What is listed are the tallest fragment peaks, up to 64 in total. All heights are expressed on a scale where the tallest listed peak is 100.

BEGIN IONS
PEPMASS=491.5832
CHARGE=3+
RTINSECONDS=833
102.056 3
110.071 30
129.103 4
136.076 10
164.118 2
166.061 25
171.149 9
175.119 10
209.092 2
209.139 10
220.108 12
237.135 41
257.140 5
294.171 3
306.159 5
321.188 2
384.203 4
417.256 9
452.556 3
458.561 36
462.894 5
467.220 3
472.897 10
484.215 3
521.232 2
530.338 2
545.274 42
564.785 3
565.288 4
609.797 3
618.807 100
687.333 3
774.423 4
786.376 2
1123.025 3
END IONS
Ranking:
#1 VHFGGTASEQAGRR | 90%
Modified residues: none | Precursor mass error: -0.2 ppm | Protein match: N-acetylneuraminate synthase (Pden_3556, A1B7Y2) | Protein's organism: Paracoccus denitrificans | Precursor neutral mass: 1471.728 Da | Order taken from the database: G4-E9, Q10-R13
Annotation: immonium E = 102.06 | immonium H = 110.07 | y1 = 175.12 | a2 = 209.14 | b2 = 237.14 | y5++ = 294.17 | b3 = 384.20 | y13+++ = 458.56 | y11++ = 545.27 | y12-H2O++ = 609.80 | y12++ = 618.81 | y13++ = 687.33

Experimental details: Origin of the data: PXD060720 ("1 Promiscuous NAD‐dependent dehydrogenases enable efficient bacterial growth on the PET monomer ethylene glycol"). Species sampled: Paracoccus denitrificans SD1. Sample conditions: material: cells. The protease here was trypsin. Instrument and fragmentation method: Orbitrap Exploris 480, HCD.